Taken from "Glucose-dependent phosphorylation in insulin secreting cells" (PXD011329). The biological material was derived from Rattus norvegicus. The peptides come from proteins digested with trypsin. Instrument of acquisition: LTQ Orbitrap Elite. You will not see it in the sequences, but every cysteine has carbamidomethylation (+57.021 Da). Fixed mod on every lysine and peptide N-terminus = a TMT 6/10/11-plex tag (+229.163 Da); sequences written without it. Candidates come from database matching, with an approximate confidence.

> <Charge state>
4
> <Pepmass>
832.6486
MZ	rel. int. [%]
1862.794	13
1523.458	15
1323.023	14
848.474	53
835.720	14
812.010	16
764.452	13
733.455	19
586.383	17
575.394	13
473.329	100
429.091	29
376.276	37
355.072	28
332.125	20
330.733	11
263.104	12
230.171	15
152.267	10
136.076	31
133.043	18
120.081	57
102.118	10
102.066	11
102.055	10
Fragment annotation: 376.276 y1 | 473.329 y2 | 764.452 y4 | 586.383 b4 | 733.455 b5 | 848.474 b6 | 263.104 internal-FD | 102.055 imm(E) | 120.081 imm(F) | 133.043 imm(C(cam)) | 136.076 imm(Y) | 230.171 whole tag
Peptide candidates:
1) VASVFDFSACQEQDACSFDGIYQPK (confidence 90%)
Calculated mass: 3326.5630 Da | Error: +0.7 ppm | Bond coverage: 6 of 24 | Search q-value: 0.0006 | Residues the ladder does not order: V1-V4, F7-I21, Y22-Q23